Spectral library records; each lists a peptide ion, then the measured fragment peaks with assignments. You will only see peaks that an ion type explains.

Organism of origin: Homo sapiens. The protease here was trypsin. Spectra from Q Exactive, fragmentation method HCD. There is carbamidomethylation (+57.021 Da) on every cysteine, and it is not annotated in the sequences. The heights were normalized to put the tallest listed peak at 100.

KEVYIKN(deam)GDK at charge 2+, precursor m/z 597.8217
101.11 | 9 a(1); 129.10 | 100 y(1)-H2O; 130.09 | 7 y(1)-NH3; 136.08 | 6 Y immonium; 147.11 | 17 y(1); 201.12 | 6 internal-EV-CO
229.12 | 2 internal-EV; 240.13 | 27 b(2)-H2O; 241.12 | 12 b(2)-NH3; 242.19 | 7 internal-IK; 258.14 | 13 b(2); 262.14 | 3 y(2)
263.14 | 7 internal-VY; 319.16 | 27 y(3); 339.20 | 7 b(3)-H2O; 340.19 | 3 b(3)-NH3; 357.21 | 12 b(3); 374.17 | 2 internal-EVY-H2O
392.18 | 10 internal-EVY; 416.18 | 6 y(4)-H2O; 417.16 | 2 y(4)-NH3; 434.19 | 52 y(4); 502.26 | 2 b(4)-H2O; 520.28 | 8 b(4)
524.77 | 5 b(9)++; 533.77 | 7 y(9)++; 544.27 | 7 y(5)-H2O; 562.28 | 25 y(5); 588.82 | 22 p-H2O++; 605.37 | 6 a(5)
633.36 | 13 b(5); 657.35 | 2 y(6)-H2O; 675.37 | 14 y(6); 761.45 | 6 b(6); 820.42 | 6 y(7)-H2O; 838.43 | 32 y(7)
876.48 | 8 b(7); 919.49 | 7 y(8)-H2O; 937.50 | 39 y(8); 1048.53 | 16 b(9); 1066.54 | 34 y(9)
Certainty: 0.99

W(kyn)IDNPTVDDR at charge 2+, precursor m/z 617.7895
158.09 | 3 y(1)-NH3; 163.09 | 44 a(1); 171.11 | 4 internal-PT-CO; 175.12 | 35 y(1); 199.11 | 3 internal-PT; 212.10 | 5 internal-NP
276.17 | 45 a(2); 290.15 | 42 y(2); 304.16 | 6 b(2); 351.67 | 13 y(6)++; 405.17 | 14 y(3); 413.20 | 4 internal-PTVD
504.24 | 8 y(4); 605.29 | 13 y(5); 684.33 | 6 y(6)-H2O; 685.32 | 3 y(6)-NH3; 702.34 | 88 y(6); 799.36 | 5 y(7)-NH3
816.38 | 52 y(7); 914.38 | 6 y(8)-NH3; 931.41 | 100 y(8); 1044.49 | 49 y(9)
Certainty: 0.90

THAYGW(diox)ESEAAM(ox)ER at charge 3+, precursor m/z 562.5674
102.06 | 54 E immonium; 110.07 | 19 H immonium; 136.08 | 11 Y immonium; 175.12 | 26 y(1); 189.09 | 9 internal-ES-CO; 199.07 | 26 internal-ES-H2O
217.08 | 18 internal-ES; 239.11 | 55 b(2); 261.62 | 7 y(4)++; 304.16 | 14 y(2); 310.15 | 54 b(3); 387.20 | 12 y(3)-CH4SO
451.20 | 23 y(3); 458.24 | 40 y(4)-CH4SO; 473.21 | 22 b(4); 522.23 | 58 y(4); 529.27 | 74 y(5)-CH4SO; 530.23 | 17 b(5)
593.27 | 100 y(5); 658.32 | 31 y(6)-CH4SO; 704.30 | 9 y(6)-H2O; 720.31 | 8 a(6); 722.31 | 28 y(6); 745.35 | 28 y(7)-CH4SO
748.30 | 35 b(6); 809.34 | 25 y(7); 849.35 | 9 a(7); 877.35 | 29 b(7); 946.37 | 19 b(8)-H2O; 964.38 | 11 b(8)
1093.42 | 7 b(9)
Certainty: 0.90

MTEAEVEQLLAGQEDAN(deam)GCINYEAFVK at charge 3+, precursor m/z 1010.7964
101.07 | 15 Q immonium; 120.08 | 38 F immonium; 129.07 | 13 internal-AG; 130.09 | 15 y(1)-NH3; 147.11 | 31 y(1); 186.09 | 30 internal-GQ
229.12 | 14 internal-EV; 246.18 | 26 y(2); 257.12 | 21 internal-AGQ; 258.11 | 19 internal-EQ; 393.25 | 29 y(3); 433.17 | 16 b(4)
464.29 | 40 y(4); 562.22 | 24 b(5); 593.33 | 34 y(5); 643.27 | 13 b(6)-H2O; 661.28 | 26 b(6); 756.39 | 34 y(6)
790.32 | 16 b(7); 870.43 | 80 y(7); 918.38 | 35 b(8); 983.52 | 43 y(8); 1031.47 | 60 b(9); 1143.55 | 37 y(9)
1200.57 | 61 y(10); 1315.60 | 100 y(11); 1386.64 | 41 y(12); 1501.66 | 39 y(13); 1630.70 | 27 y(14)
Certainty: 0.99